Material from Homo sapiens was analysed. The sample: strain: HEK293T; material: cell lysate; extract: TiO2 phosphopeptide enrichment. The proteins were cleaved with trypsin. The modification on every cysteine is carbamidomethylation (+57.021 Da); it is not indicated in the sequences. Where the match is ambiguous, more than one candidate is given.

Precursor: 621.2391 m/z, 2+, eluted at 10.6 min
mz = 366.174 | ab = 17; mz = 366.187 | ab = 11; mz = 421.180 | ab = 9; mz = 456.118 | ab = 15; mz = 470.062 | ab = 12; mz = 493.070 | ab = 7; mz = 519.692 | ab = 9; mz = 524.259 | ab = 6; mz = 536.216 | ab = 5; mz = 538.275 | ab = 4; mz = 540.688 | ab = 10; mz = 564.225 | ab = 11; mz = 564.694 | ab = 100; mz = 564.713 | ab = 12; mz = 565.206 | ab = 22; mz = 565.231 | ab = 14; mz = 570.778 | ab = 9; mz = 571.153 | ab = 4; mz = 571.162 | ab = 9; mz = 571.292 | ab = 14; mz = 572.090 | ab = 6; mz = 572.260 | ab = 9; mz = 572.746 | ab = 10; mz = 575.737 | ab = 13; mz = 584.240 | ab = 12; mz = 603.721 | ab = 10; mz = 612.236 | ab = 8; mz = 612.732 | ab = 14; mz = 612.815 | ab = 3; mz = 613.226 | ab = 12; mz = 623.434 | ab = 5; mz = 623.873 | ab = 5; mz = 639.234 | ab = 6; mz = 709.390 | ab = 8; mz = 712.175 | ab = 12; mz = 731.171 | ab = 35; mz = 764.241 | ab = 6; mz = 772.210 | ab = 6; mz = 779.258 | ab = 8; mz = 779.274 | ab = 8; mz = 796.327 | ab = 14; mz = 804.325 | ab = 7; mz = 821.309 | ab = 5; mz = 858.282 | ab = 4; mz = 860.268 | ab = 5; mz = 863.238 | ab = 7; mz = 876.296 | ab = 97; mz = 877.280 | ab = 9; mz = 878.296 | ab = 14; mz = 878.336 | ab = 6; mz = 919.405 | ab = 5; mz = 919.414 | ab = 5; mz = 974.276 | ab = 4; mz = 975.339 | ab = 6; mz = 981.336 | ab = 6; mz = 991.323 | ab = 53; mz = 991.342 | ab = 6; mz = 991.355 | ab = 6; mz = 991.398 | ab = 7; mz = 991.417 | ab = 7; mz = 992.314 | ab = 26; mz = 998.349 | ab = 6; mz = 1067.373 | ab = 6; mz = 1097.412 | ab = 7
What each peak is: 421.18 is y3, 536.22 is y4, 779.26 is y5, 876.30 is y6, 991.32 is y7, 564.69 is y8++, 366.17 is b3, 981.34 is b7, 858.28 is y6-H2O, 612.24 is prec-H2O++, 612.73 is prec-NH3++, 456.12 is internal DPY[Phospho]
Best hit: IHDPY[Phospho]DCNK (prob. 99%)
Mods: phosphorylation on Y5
Elemental formula: C49H73N14O20PS
Precursor mass error: +4.2 ppm
Matched intensity: 41%
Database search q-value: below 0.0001
Protein match: Mitotic checkpoint serine/threonine-protein kinase BUB1 beta (BUB1B, O60566)
Organism: Homo sapiens